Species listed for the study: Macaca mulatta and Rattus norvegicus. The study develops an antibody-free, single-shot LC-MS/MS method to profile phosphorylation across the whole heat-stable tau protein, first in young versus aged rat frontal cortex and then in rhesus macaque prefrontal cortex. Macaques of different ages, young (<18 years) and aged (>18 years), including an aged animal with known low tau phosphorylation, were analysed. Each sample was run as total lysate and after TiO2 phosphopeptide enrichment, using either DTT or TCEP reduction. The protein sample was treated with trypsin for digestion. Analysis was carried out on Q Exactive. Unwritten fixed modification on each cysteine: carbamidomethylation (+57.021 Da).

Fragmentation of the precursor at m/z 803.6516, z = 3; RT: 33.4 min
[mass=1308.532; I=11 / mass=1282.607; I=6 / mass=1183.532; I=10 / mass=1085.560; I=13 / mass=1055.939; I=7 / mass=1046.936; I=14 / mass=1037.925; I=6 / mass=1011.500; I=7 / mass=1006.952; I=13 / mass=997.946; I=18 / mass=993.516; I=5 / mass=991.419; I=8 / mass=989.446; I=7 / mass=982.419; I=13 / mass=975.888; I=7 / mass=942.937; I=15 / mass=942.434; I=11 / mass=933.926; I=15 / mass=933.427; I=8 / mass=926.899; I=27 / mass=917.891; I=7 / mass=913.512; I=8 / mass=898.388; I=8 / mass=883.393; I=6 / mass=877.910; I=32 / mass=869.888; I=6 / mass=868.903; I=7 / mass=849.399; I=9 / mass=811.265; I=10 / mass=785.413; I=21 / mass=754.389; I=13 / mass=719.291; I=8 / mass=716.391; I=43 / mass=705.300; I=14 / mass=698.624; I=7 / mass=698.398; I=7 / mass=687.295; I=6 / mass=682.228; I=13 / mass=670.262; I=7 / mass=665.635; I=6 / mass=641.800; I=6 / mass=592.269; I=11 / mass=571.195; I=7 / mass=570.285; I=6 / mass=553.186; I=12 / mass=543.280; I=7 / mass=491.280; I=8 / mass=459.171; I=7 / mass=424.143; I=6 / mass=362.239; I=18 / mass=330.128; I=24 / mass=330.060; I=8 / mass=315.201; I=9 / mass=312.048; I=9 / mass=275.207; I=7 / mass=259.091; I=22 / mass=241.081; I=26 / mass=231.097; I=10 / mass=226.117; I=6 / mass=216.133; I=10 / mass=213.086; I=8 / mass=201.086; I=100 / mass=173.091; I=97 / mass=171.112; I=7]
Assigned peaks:
- a2, 173.09
- b2, 201.09
- int(SK), 216.13
- int(PQ), 226.12
- int(EE-CO), 231.10
- int(EE-H2O), 241.08
- int(EE), 259.09
- y2, 275.21
- b3, 330.13
- y3, 362.24
- b4, 459.17
- y4, 491.28
- y10-H3PO4++, 543.28
- int(PQESK), 570.29
- y10++, 592.27
- y11++, 641.80
- y6, 716.39
- y7-H3PO4, 785.41
- y7, 883.39
- y16-H3PO4++, 898.39
- y8-H3PO4, 913.51
- y17-H3PO4++, 926.90
- y17++, 975.89
- y18-H3PO4++, 991.42
- y19-H3PO4++, 1055.94
- y10-H3PO4, 1085.56
- y10, 1183.53
- y11, 1282.61
Best candidate: AEEEGGS(ph)EEEVGDKS(ph)PQESKK (confident, 99%)
PTMs: phosphorylation on S7 and phosphorylation on S15
Molecular formula: C90H147N25O48P2
Error: +1.0 ppm
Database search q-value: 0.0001
Protein match: Neurofilament medium polypeptide (Nefm, P12839)
Protein positions: 707-727
Species: Rattus norvegicus
Residues whose order the peaks leave open: A1-E2, G5-E10, G12-K14, P16-Q17